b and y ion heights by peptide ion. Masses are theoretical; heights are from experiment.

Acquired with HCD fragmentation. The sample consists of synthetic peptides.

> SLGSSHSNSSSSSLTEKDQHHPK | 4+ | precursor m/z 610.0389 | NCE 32
201.1234 17 b2
244.1656 22 y2
381.2245 2 y3
560.2807 2 y9^2
616.8228 2 y10^2
646.3420 2 y5
656.2998 2 b7
660.3387 5 y11^2
669.3156 8 y18^3
698.3263 7 y19^3
703.8548 5 y12^2
727.3369 3 y20^3
746.3441 100 y21^3
761.3689 3 y6
770.3428 2 b8
784.0388 8 y22^3
790.8868 5 y14^2
834.4028 2 y15^2
889.4639 2 y7
891.4243 2 y16^2
934.9403 13 y17^2
1119.5542 2 y9

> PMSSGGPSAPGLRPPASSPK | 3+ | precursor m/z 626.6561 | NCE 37
147.1128 49 y1
229.1005 34 b2
244.1656 76 y2
316.1326 17 b3
331.1976 11 y3
553.8195 21 y11^2
681.3804 14 y14^2
683.3723 26 y7
709.8912 16 y15^2
738.4019 19 y16^2
781.9179 11 y17^2
825.4339 30 y18^2
890.9542 9 y19^2
1106.6317 100 y11

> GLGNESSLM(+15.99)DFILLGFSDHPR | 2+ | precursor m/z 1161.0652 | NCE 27
175.1190 14 y1
272.1717 44 y2
409.2306 49 y3
611.2896 26 y5
758.3580 17 y6
758.3679 17 b8
815.3795 100 y7
925.9589 14 y16^2
928.4636 60 y8
1020.4302 14 b10
1041.5476 78 y9
1047.5017 7 y18^2
1076.0125 22 y19^2
1154.6317 31 y10
1280.5828 8 b12
1301.7001 33 y11
1416.7271 27 y12
1506.7509 5 b14
1563.7625 8 y13
1563.7723 8 b15
1676.8464 8 y14

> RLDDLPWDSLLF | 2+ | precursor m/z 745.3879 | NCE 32
166.0863 58 y1
279.1703 39 y2
448.7349 11 b7^2
500.2463 31 b4
506.2484 11 b8^2
549.7643 11 b9^2
613.3304 100 b5
896.4625 16 b7
1011.4894 34 b8
1098.5215 58 b9
1211.6055 69 b10

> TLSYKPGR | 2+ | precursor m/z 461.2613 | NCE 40
175.1190 64 y1
215.1390 23 b2
302.1711 6 b3
329.1932 62 y3
354.1954 16 y6^2
457.2881 26 y4
620.3515 21 y5
707.3835 100 y6
820.4676 6 y7

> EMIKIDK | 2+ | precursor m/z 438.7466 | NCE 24
147.1128 60 y1
261.0904 35 b2
262.1397 43 y2
308.7050 13 y5^2
374.1744 4 b3
374.2253 32 y6^2
375.2238 59 y3
503.3188 70 y4
615.3535 4 b5
616.4028 100 y5
730.3804 31 b6
747.4433 12 y6

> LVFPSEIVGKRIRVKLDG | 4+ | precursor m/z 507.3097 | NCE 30
191.0663 1 y2
213.1598 19 b2
360.2282 1 b3
414.2664 2 y11^3
451.9612 1 y12^3
494.9753 1 y13^3
499.3084 1 b13^3
523.9860 7 y14^3
532.3312 1 b14^3
556.3369 100 y15^3
571.3618 2 y10^2
605.3597 50 y16^3
620.8961 4 y11^2
677.4380 5 y12^2
741.9594 7 y13^2
748.4590 2 b13^2
785.4754 37 y14^2
834.0018 25 y15^2

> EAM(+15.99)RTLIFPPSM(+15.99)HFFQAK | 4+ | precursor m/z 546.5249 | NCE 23
147.1128 2 y1
218.1499 1 y2
359.6812 4 b6^2
402.5306 16 y10^3
416.2233 4 b7^2
451.5534 9 y11^3
489.2481 1 y12^3
489.7575 3 b8^2
493.2769 1 y4
538.2839 1 b9^2
554.7659 16 y9^2
603.2922 100 y10^2
605.2712 1 b5
612.6590 1 y15^3
640.3453 1 y5
661.6708 3 y16^3
676.8264 37 y11^2
685.3499 1 y17^3
718.3552 7 b6
733.3685 9 y12^2
777.4042 1 y6
831.4393 9 b7
978.5077 3 b8
1108.5244 2 y9
1205.5771 1 y10

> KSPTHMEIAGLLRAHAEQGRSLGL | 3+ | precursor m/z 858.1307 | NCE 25
216.1343 1 b2
414.2347 4 b4
551.2936 2 b5
682.3341 2 b6
730.4206 1 y7
789.4471 2 y15^2
824.9657 3 y16^2
859.4632 100 y8
881.5078 4 y17^2
946.0291 7 y18^2
1011.5493 7 y19^2
1080.0787 4 y20^2
1179.1290 5 y22^2
1222.6450 2 y23^2

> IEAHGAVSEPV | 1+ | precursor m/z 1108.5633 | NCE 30
215.1390 12 y2
451.2299 32 b4
508.2514 37 b5
579.2885 98 b6
678.3569 100 b7
765.3890 23 b8
795.3995 21 y8
866.4366 26 y9
894.4316 77 b9

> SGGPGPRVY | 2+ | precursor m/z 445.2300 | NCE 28
145.0608 10 b2
182.0812 7 y1
202.0822 8 b3
267.6554 1 y4^2
281.1496 1 y2
296.1661 2 y5^2
299.1350 1 b4
305.1588 1 b7^2
344.6925 100 y6^2
354.6930 2 b8^2
356.1565 3 b5
373.2032 28 y7^2
401.7140 2 y8^2
437.2507 1 y3
453.2092 1 b6
534.3035 25 y4
591.3250 38 y5
609.3104 4 b7
688.3777 23 y6
708.3787 5 b8
745.3992 11 y7
802.4206 7 y8

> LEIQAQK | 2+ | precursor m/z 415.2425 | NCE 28
147.1128 10 y1
243.1339 37 b2
294.1792 4 y5^2
474.2671 20 y4
587.3511 100 y5
716.3937 36 y6